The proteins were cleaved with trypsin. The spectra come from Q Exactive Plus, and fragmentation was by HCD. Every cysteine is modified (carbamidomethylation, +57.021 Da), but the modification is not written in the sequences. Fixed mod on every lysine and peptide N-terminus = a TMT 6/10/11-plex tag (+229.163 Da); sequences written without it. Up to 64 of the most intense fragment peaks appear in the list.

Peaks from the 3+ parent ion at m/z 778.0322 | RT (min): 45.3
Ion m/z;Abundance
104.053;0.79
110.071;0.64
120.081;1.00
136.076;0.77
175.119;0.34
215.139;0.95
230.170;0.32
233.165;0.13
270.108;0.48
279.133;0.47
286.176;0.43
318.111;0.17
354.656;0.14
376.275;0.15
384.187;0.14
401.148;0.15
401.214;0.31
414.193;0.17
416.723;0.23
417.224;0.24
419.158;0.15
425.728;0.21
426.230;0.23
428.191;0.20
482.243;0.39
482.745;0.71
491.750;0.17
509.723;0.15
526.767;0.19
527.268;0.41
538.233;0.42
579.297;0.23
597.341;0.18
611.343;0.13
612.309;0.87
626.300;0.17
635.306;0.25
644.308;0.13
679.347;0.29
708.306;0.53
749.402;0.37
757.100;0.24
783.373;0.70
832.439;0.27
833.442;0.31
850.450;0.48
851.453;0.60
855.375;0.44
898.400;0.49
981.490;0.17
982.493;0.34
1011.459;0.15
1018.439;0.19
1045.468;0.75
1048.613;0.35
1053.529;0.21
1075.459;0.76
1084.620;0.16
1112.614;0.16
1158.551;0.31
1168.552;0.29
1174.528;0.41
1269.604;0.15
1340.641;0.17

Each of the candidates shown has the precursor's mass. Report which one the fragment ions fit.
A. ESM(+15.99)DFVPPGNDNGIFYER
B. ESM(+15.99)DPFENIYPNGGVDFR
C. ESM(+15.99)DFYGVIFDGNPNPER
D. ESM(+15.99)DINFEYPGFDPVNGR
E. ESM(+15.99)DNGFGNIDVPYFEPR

ESM(+15.99)DFYGVIFDGNPNPER, listed as C.

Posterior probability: 0.99
Fragment ions: 175.119 = y1, 401.214 = y3, 612.309 = y5, 783.373 = y7, 898.400 = y8, 1045.468 = y9, 1158.551 = y10, 708.306 = b4, 855.375 = b5, 1018.439 = b6, 1075.459 = b7, 1174.528 = b8, 384.187 = y3-NH3, 644.308 = b4-CH4SO, 1011.459 = b7-CH4SO, 1269.604 = b9-H2O, 104.053 = imm(M), 120.081 = imm(F), 136.076 = imm(Y), 230.170 = intact tag